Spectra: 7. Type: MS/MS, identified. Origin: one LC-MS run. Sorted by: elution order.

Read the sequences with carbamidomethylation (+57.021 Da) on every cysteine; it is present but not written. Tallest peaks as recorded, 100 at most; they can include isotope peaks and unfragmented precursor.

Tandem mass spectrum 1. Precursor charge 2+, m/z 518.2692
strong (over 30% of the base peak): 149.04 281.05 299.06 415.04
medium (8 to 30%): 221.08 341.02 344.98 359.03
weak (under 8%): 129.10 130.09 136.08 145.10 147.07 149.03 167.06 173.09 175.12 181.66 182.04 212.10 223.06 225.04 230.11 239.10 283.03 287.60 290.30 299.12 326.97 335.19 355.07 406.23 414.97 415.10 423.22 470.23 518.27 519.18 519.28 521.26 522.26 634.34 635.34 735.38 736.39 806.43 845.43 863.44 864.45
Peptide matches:
1. ATGATIDASTK: 90%
Elemental formula: C42H74N12O18
Theoretical neutral mass: 1034.5244 Da
Matched intensity: 12%
Cleavages seen: 7 of 10
Protein: Transcriptional regulator ClgR (clgR, P9WMH7)
Fragment matches:
y1-H2O: 129.10
y1-NH3: 130.09
a2: 145.10
b2: 173.09
b3-H2O: 212.10
b3: 230.11
y3: 335.19
y4: 406.23
y9-H2O^2+: 423.22
precursor^2+: 518.27
y5: 521.26
y5 iso1: 522.26
y6: 634.34
y7: 735.38
y7 iso1: 736.39
y8: 806.43
y9-H2O: 845.43
y9: 863.44
y9 iso1: 864.45

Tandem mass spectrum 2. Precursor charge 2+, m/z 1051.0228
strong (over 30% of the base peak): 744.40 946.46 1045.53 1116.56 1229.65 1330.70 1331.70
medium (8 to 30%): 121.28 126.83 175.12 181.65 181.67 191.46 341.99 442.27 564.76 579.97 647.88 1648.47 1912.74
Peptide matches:
1. IESDGPTATIAVSDGSSAPAVR: 90%
Elemental formula: C87H145N25O35
Theoretical neutral mass: 2100.0335 Da
Matched intensity: 66%
Cleavages seen: 7 of 21
Protein: STAS domain-containing protein (Rv0941c, P71568)
Fragment matches:
y1: 175.12
y8: 744.40
y10: 946.46
y11: 1045.53
y12: 1116.56
y13: 1229.65
y14: 1330.70
y14 iso1: 1331.70

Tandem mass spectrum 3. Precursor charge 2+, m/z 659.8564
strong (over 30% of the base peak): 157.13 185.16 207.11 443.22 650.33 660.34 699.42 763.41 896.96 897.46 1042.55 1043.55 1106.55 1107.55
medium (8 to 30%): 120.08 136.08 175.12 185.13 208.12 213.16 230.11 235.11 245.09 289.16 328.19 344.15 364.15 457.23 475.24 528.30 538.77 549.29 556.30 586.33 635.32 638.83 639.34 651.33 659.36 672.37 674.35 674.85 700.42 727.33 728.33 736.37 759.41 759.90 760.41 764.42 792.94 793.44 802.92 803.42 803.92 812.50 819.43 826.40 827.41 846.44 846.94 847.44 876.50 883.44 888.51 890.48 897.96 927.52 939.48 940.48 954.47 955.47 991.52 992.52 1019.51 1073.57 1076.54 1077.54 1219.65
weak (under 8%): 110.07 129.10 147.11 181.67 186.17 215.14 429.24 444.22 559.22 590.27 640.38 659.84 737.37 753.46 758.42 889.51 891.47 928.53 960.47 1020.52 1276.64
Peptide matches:
1. VIDDIITM[+15.9949]LNR: 99%
Elemental formula: C56H99N15O19S
Theoretical neutral mass: 1317.6962 Da
Matched intensity: 47%
Cleavages seen: 9 of 10
Protein: Uncharacterized HTH-type transcriptional regulator Rv0681 (Rv0681, O53789)
Fragment matches:
y1: 175.12
a2: 185.16
a2 iso1: 186.17
b2: 213.16
y2: 289.16
b3: 328.19
internal IDD: 344.15
b4: 443.22
b4 iso1: 444.22
internal IDDI: 457.23
a5: 528.30
y4: 549.29
b5: 556.30
y5-CH4SO: 586.33
y5: 650.33
y5 iso1: 651.33
y6-CH4SO: 699.42
y6-CH4SO iso1: 700.42
y6: 763.41
y6 iso1: 764.42
y7-CH4SO: 812.50
y7: 876.50
y8-CH4SO: 927.52
y8-CH4SO iso1: 928.53
y8: 991.52
y8 iso1: 992.52
y9-CH4SO: 1042.55
y9-CH4SO iso1: 1043.55
y9: 1106.55
y9 iso1: 1107.55
y10: 1219.65
Probable co-eluting peptide: ALTSSGLASLHLVHDWNR, charge 3, m/z 659.68; its peaks: b2 185.13, y3 475.24, y4 590.27, y5 727.33, y6 826.40, y7 939.48, y8 1076.54

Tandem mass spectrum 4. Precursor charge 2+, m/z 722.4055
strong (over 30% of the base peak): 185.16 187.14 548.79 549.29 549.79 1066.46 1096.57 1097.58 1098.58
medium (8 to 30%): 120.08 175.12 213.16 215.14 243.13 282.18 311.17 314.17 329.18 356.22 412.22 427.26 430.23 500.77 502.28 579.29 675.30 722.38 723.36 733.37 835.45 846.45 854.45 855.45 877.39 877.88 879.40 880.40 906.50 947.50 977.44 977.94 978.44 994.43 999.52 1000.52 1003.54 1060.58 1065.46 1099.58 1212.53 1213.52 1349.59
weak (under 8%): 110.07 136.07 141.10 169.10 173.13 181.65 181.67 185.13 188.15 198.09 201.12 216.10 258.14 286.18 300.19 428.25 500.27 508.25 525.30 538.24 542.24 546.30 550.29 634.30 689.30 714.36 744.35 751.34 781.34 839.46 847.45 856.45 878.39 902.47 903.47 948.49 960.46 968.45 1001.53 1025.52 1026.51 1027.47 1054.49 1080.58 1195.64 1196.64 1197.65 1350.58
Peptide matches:
1. AGIAALTLVGAAEMR: 90%
Elemental formula: C62H110N18O19S
Theoretical neutral mass: 1442.7915 Da
Matched intensity: 6%
Cleavages seen: 6 of 14
Protein: Probable short-chain type dehydrogenase/reductase (Rv3548c, P71853)
Fragment matches:
y1: 175.12
y6: 634.30
y7: 733.37
y8: 846.45
y8 iso1: 847.45
y9: 947.50
y9 iso1: 948.49
y10: 1060.58
Probable co-eluting peptide: IVSLGAFEHFADGAGDAGFER, charge 3, m/z 722.68; its peaks: b2 213.16, b3 300.19, y4 508.25, y5 579.29, y7 751.34, y9 879.40, y10 994.43, y11 1065.46, y12 1212.53, y13 1349.59

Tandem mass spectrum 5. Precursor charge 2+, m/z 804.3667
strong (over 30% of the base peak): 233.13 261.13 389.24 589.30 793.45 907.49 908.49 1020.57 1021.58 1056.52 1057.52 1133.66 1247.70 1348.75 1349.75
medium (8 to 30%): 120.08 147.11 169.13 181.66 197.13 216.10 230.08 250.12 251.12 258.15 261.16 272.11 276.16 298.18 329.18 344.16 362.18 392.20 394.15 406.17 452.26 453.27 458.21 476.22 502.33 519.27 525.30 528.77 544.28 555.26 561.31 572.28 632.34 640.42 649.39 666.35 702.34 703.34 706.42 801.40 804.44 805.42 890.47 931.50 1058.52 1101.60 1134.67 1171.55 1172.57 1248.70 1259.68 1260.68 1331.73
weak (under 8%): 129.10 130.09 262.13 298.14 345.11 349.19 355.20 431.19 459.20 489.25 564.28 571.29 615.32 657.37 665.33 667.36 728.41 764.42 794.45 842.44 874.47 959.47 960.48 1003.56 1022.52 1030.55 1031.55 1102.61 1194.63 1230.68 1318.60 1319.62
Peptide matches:
1. GTMFDPSAVFYMNK: 90%
Elemental formula: C73H106N16O21S2
Theoretical neutral mass: 1606.7160 Da
Matched intensity: 16%
Cleavages seen: 10 of 13
Protein: Fructose-1,6-bisphosphatase class 2 (glpX, P9WN21)
Fragment matches:
immonium F: 120.08
y1-H2O: 129.10
y1-NH3: 130.09
y1: 147.11
y2: 261.16
b3-H2O: 272.11
y3: 392.20
y9^2+: 528.77
y4: 555.26
y5: 702.34
y5 iso1: 703.34
y6: 801.40
y8: 959.47
y9: 1056.52
y9 iso1: 1057.52
y10: 1171.55
y11: 1318.60
Probable co-eluting peptide: M[+15.9949]LTNLINSGFILEK, charge 2, m/z 804.94; its peaks: b2 261.13, y2 276.16, b3 362.18, y3 389.24, b4 476.22, y4 502.33, b5 589.30, y5 649.39, y6 706.42, y7 793.45, y8 907.49, b9 960.48, y9 1020.57, y10 1133.66, y11 1247.70, y12 1348.75

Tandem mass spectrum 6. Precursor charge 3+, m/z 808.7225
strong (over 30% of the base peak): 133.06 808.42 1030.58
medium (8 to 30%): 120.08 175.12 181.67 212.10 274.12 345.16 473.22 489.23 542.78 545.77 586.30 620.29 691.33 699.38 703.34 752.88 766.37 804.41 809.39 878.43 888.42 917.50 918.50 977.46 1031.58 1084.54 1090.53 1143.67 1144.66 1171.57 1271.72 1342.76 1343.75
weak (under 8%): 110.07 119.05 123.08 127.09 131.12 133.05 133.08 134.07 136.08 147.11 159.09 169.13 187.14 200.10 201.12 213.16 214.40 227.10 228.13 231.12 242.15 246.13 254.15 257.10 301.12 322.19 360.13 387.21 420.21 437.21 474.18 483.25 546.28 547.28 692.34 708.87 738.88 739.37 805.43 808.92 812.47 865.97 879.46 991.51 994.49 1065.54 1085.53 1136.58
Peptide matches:
1. VMVGDGAMGTQLQAADLTLDDFR: 90%
Elemental formula: C102H166N28O36S2
Theoretical neutral mass: 2423.1461 Da
Matched intensity: 11%
Cleavages seen: 10 of 22
Protein: Methionine synthase (metH, O33259)
Fragment matches:
immonium F: 120.08
y1: 175.12
b2: 231.12
y2: 322.19
b4: 387.21
y3: 437.21
y8-NH3^2+: 489.23
y6: 766.37
y7: 879.46
y8-NH3: 977.46
y8: 994.49
y9: 1065.54
y10: 1136.58

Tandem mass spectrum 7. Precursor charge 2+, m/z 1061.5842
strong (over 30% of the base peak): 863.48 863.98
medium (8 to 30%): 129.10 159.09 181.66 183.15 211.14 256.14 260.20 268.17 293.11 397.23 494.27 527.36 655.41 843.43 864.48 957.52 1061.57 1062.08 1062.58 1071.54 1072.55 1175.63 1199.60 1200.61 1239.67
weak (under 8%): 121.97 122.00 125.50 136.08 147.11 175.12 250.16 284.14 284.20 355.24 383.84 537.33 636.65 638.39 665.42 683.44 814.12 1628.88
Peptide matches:
1. LPWPPGTVVYEIDQPAVIK: 90%
Elemental formula: C102H156N22O27
Theoretical neutral mass: 2121.1510 Da
Matched intensity: 66%
Cleavages seen: 8 of 18
Protein: Putative S-adenosyl-L-methionine-dependent methyltransferase Rv3399 (Rv3399, P9WFH1)
Fragment matches:
y1-H2O: 129.10
immonium Y: 136.08
y1: 147.11
immonium W: 159.09
a2: 183.15
b2: 211.14
internal PW-CO: 256.14
y2: 260.20
internal PAV: 268.17
internal PW: 284.14
internal AVI: 284.20
internal YE: 293.11
b3: 397.23
b4: 494.27
y5: 527.36
y6-NH3: 638.39
y6: 655.41
y16^2+: 863.48
y16^2+ iso1: 863.98
y16^2+ iso2: 864.48
y10: 1175.63
y15: 1628.88

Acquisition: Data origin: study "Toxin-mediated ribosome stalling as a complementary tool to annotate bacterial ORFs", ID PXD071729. Taxonomy: Mycobacterium tuberculosis H37Rv. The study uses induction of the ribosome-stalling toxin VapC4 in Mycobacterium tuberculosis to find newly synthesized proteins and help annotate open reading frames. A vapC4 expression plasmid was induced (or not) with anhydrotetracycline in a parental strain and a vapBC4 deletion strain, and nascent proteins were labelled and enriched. The digest was prepared with trypsin. Spectrometer: Orbitrap Eclipse.